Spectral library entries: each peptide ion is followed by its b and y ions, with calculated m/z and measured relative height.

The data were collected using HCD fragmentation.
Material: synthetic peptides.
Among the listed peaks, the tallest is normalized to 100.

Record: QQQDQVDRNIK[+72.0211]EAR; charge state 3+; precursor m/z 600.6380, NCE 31
175.119(85) [y1]
246.156(56) [y2]
257.124(18) [b2]
344.703(1) [y5^2+]
401.725(3) [y6^2+]
479.775(39) [y7^2+]
499.736(3) [b8^2+]
500.210(2) [b4]
537.289(46) [y8^2+]
575.315(32) [y4]
586.823(38) [y9^2+]
628.269(4) [b5]
650.852(55) [y10^2+]
688.399(3) [y5]
708.365(88) [y11^2+]
713.358(3) [b11^2+]
772.395(100) [y12^2+]
802.442(5) [y6]
813.398(5) [b13^2+]
836.424(13) [y13^2+]
998.465(3) [b8]
1225.592(2) [b10]

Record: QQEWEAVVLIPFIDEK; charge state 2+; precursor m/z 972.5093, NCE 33
147.113(6) [y1]
257.124(10) [b2]
276.155(7) [y2]
386.167(10) [b3]
391.182(16) [y3]
504.266(11) [y4]
572.246(2) [b4]
651.335(3) [y5]
701.289(1) [b5]
748.388(100) [y6]
772.326(2) [b6]
861.472(12) [y7]
871.394(4) [b7]
974.556(9) [y8]
1073.624(13) [y9]
1083.547(1) [b9]
1172.693(5) [y10]
1243.730(6) [y11]
1372.772(3) [y12]
1558.852(2) [y13]

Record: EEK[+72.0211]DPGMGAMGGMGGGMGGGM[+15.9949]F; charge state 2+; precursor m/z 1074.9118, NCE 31
166.086(9) [y1]
259.092(20) [b2]
313.122(68) [y2]
370.143(26) [y3]
459.209(41) [b3]
484.186(60) [y5]
574.235(30) [b4]
615.227(26) [y6]
671.288(19) [b5]
672.248(29) [y7]
728.310(18) [b6]
729.269(45) [y8]
767.802(3) [b16^2+]
786.291(50) [y9]
833.322(3) [b17^2+]
859.350(100) [b7]
890.344(1) [b19^2+]
916.372(24) [b8]
917.331(34) [y10]
974.353(13) [y11]
987.409(64) [b9]
992.372(2) [b21^2+]
1031.374(60) [y12]
1118.449(59) [b10]
1162.415(25) [y13]
1175.471(16) [b11]
1232.492(9) [b12]
1233.452(14) [y14]
1290.473(18) [y15]
1363.533(13) [b13]
1420.554(5) [b14]
1477.576(5) [b15]
1534.597(10) [b16]
1575.588(38) [y18]

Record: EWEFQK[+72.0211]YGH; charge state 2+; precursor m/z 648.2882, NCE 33
156.077(85) [y1]
213.098(100) [y2]
316.129(27) [b2]
352.672(5) [y5^2+]
376.162(100) [y3]
426.206(5) [y6^2+]
445.172(9) [b3]
576.278(91) [y4]
704.336(10) [y5]
851.405(78) [y6]
980.447(52) [y7]